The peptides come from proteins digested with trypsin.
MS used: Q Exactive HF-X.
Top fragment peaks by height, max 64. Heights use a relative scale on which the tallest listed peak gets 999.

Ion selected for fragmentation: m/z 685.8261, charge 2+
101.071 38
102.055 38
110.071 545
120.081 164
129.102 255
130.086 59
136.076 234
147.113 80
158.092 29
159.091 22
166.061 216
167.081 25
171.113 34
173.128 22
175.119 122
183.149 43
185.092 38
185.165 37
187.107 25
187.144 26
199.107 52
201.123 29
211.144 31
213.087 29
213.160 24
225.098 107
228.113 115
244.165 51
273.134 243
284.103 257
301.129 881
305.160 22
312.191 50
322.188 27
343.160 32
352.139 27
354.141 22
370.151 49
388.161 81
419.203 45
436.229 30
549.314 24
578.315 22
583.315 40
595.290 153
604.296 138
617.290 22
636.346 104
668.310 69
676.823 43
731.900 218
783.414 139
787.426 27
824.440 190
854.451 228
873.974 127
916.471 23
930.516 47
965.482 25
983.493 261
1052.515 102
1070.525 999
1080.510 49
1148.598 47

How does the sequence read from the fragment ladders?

Precursor m/z 685.8261 at 2+ works out to 1369.638 Da neutral mass.

y ladder, starting at 19.018 for water plus a proton, read from the C-terminus:
y1 175.119: +156.101 = R
y2 322.188: +147.069 = F
y3 436.229: +114.041 = N
y4 549.314: +113.085 = L/I
y5 636.346: +87.032 = S
y6 783.414: +147.068 = F
y7 854.451: +71.037 = A
y8 983.493: +129.042 = E
y9 1070.525: +87.032 = S
Delta mass, final y ion to intact peptide (MH+): 300.12 = a gap that could be H + Y, or N + W

Start at 1.007 (a proton) and follow the b series from the N-terminus:
b2 301.129: +300.122 = a gap that could be H + Y, or N + W
b3 388.161: +87.032 = S

Sequence with mass gaps: [300.122 Da]SEAFSLNFR. L = Leu or Ile.

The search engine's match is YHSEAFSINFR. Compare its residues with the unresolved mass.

The gap of 300.122 is YH, calculated 300.122.
Whole peptide: calculated 1369.641 Da, measured 1369.638.

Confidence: secure, 99%
Fragment assignments: 175.119 y1+ | 322.188 y2+ | 436.229 y3+ | 549.314 y4+ | 636.346 y5+ | 783.414 y6+ | 854.451 y7+ | 983.493 y8+ | 1070.525 y9+ | 604.296 y10++ | 301.129 b2+ | 388.161 b3+ | 158.092 y1-NH3+ | 305.160 y2-NH3+ | 419.203 y3-NH3+ | 965.482 y8-H2O+ | 1052.515 y9-H2O+ | 595.290 y10-H2O++ | 370.151 b3-H2O+ | 273.134 a2+ | 676.823 precursor-H2O++ | 173.128 internal-SI-CO | 201.123 internal-SI | 225.098 internal-HS | 354.141 internal-HSE | 102.055 imm E | 110.071 imm H | 120.081 imm F | 136.076 imm Y